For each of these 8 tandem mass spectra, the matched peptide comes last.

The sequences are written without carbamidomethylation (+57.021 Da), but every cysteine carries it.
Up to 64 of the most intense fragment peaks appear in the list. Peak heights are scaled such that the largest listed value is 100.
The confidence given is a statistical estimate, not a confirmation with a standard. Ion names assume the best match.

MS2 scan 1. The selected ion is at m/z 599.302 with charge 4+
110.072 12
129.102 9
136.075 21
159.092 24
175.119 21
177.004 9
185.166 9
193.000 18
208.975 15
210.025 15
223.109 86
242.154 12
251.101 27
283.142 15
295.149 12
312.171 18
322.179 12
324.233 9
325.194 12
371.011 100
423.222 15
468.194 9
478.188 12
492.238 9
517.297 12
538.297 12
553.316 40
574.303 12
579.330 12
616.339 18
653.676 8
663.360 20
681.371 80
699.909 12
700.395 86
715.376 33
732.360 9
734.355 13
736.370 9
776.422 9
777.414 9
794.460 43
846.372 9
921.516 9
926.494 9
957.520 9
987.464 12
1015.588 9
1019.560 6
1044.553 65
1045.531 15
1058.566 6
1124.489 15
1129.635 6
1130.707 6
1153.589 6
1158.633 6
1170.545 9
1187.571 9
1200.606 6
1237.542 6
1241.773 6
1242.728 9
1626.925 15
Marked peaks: 175.119 is y1, 553.316 is y4, 681.371 is y5, 794.460 is y6, 957.520 is y7, 1044.553 is y8, 579.330 is y9^2, 715.376 is y17^3, 251.101 is b2, 1237.542 is b10, 295.149 is y2-NH3, 223.109 is a2, 110.072 is imm. H, 136.075 is imm. Y, 159.092 is imm. W
Likeliest peptide: SYWEDNKNSLISYIQQIHR (probable)
Mods: none

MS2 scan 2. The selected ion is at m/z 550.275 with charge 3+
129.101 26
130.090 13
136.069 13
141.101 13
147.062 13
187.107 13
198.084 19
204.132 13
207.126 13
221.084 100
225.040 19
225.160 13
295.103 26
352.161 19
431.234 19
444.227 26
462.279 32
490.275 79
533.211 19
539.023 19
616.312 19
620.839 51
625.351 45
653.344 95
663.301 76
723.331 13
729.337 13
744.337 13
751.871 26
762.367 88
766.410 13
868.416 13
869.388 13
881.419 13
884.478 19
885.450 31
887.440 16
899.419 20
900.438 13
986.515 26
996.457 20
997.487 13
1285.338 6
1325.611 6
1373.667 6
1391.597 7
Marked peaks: 204.132 is y2, 663.301 is y6, 762.367 is y7, 899.419 is y8, 996.457 is y9, 490.275 is b4, 653.344 is b5, 887.440 is b7, 444.227 is b7^2, 986.515 is b8, 723.331 is b12^2, 129.101 is y1-H2O, 187.107 is y2-NH3, 744.337 is y7-H2O, 881.419 is y8-H2O, 462.279 is a4, 352.161 is int HVD
Likeliest peptide: RLGYYPHVDENTGK (probable)
Mods: none
Protein match: Hyaluronidase (SPAM1, A0A8D0XRK2)

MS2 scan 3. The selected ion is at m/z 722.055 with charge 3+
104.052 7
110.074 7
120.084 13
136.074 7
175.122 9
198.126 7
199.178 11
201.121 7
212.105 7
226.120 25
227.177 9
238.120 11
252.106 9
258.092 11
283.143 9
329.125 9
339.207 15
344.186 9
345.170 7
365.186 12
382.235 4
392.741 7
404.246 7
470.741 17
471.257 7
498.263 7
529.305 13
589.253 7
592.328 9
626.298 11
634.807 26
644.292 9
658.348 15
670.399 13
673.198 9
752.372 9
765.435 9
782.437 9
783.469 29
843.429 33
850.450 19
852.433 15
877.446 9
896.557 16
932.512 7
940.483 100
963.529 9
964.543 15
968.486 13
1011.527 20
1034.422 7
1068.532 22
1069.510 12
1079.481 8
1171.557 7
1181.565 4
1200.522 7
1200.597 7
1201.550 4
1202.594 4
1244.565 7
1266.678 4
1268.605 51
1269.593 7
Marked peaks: 175.122 is y1, 529.305 is y5, 658.348 is y6, 843.429 is y8, 940.483 is y9, 470.741 is y9^2, 1011.527 is y10, 1171.557 is y11, 1268.605 is y12, 634.807 is y12^2, 227.177 is b2, 670.399 is b6, 783.469 is b7, 896.557 is b8, 626.298 is y12-NH3^2, 199.178 is a2, 198.126 is int PQ-CO, 226.120 is int PQ, 258.092 is int PC, 329.125 is int PCA
Likeliest peptide: LLAFPQLLPCAPGQESGPLR (confident)
Mods: only the fixed ones

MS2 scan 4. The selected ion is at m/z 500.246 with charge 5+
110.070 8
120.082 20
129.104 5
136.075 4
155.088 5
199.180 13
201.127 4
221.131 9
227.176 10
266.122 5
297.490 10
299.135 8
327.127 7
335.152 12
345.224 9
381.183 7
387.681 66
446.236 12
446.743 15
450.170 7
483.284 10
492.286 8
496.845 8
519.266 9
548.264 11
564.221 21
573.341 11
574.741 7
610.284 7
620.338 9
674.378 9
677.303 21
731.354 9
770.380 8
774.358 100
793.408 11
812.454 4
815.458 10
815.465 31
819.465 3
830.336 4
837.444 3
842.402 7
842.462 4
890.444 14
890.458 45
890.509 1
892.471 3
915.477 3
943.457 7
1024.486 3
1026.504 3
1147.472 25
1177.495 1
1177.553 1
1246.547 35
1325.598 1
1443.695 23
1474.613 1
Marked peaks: 345.224 is y3, 793.408 is y7, 890.458 is y8, 297.490 is y8^3, 519.266 is y9^2, 266.122 is b2, 1147.472 is b11, 1246.547 is b12, 450.170 is b4-H2O, 496.845 is prec-NH3^5, 110.070 is imm. H, 120.082 is imm. F
Likeliest peptide: HQDSPSGAHTEVLTFPSSHHGLR (probable)
Mods: none

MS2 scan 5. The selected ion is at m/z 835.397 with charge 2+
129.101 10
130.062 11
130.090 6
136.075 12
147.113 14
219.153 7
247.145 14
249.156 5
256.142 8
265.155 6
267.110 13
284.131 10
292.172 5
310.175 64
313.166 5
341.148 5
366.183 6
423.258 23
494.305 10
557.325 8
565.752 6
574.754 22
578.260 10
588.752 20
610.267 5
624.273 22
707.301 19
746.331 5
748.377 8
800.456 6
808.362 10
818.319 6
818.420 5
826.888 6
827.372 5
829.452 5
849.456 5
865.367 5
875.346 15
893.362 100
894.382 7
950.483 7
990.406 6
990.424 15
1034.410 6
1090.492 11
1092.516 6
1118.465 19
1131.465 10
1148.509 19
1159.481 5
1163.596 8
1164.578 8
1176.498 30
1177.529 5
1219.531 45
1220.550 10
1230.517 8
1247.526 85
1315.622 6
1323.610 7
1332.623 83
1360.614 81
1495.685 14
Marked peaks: 147.113 is y1, 310.175 is y2, 423.258 is y3, 494.305 is y4, 1092.516 is y9, 578.260 is b4, 707.301 is b5, 893.362 is b7, 990.424 is b8, 1176.498 is b9, 588.752 is b9^2, 1247.526 is b10, 624.273 is b10^2, 1360.614 is b11, 129.101 is y1-H2O, 1495.685 is y12-H2O, 818.319 is b6-H2O, 875.346 is b7-H2O, 1159.481 is b9-NH3, 1230.517 is b10-NH3, 865.367 is a7, 1148.509 is a9, 1219.531 is a10, 1332.623 is a11, 826.888 is prec-NH3^2, 136.075 is imm. Y
Likeliest peptide: REYEEEGPWAIYK (confident)
Mods: none

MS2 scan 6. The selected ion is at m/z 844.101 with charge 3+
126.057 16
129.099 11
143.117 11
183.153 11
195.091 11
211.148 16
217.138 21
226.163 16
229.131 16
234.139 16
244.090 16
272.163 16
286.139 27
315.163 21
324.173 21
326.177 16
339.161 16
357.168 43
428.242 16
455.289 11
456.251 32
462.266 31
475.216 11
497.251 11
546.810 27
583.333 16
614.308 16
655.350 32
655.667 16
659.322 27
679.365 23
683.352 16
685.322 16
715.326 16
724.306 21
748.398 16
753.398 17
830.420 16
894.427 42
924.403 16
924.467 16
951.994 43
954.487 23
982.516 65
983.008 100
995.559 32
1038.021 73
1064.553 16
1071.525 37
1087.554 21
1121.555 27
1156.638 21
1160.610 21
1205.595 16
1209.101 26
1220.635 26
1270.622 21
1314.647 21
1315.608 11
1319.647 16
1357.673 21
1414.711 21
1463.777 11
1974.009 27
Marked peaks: 724.306 is y6, 894.427 is y8, 1121.555 is y11, 1220.635 is y12, 1357.673 is y13, 1414.711 is y14, 951.994 is y18^2, 1974.009 is y19, 1038.021 is y20^2, 1087.554 is y21^2, 1209.101 is y24^2, 456.251 is b5, 339.161 is b4-H2O, 753.398 is b16-H2O^2, 143.117 is a2, 272.163 is int VTA, 286.139 is int ADV
Likeliest peptide: LGADVTAVEFLGHVGGIGIDM[+15.9949]EVSK (probable)
Mods: oxidation on M21

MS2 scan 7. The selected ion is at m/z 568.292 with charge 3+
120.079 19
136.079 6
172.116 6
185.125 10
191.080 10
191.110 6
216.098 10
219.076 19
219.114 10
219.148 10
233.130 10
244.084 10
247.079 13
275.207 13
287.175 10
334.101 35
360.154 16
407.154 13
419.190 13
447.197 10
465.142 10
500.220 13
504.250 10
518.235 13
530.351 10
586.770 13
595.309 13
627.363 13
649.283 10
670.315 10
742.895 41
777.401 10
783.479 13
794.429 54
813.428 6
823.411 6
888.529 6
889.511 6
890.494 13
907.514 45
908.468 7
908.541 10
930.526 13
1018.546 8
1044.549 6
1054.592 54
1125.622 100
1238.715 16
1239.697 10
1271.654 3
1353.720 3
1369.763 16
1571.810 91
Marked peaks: 275.207 is y2, 794.429 is y6, 907.514 is y7, 1054.592 is y8, 1125.622 is y9, 1238.715 is y10, 1369.763 is y11, 742.895 is y12^2, 1571.810 is y13, 219.076 is b2, 334.101 is b3, 465.142 is b4, 777.401 is y6-NH3, 889.511 is y7-H2O, 890.494 is y7-NH3, 191.080 is a2, 360.154 is int DMI, 407.154 is int NEY, 120.079 is imm. F, 136.079 is imm. Y
Likeliest peptide: MSDMIAFINEYLKK (confident)
Mods: none

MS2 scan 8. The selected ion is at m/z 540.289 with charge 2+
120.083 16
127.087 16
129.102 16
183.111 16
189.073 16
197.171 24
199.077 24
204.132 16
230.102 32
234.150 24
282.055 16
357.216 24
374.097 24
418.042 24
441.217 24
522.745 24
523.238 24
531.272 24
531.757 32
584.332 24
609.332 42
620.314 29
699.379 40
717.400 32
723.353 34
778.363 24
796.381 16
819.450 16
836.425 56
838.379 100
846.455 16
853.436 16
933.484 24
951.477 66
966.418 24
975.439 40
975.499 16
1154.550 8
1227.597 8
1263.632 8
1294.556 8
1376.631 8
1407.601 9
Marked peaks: 609.332 is y5, 723.353 is y6, 838.379 is y7, 951.477 is y8, 357.216 is b3, 584.332 is b5, 699.379 is b6, 933.484 is b8, 129.102 is y1-H2O, 120.083 is imm. F
Likeliest peptide: KIDNIDFSK (confident)
Mods: none

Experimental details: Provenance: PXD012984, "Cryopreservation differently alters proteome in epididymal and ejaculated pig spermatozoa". Source species: Sus scrofa domesticus. Recorded for this sample: material: spermatozoa. enzyme=trypsin. Data acquired on TripleTOF 5600.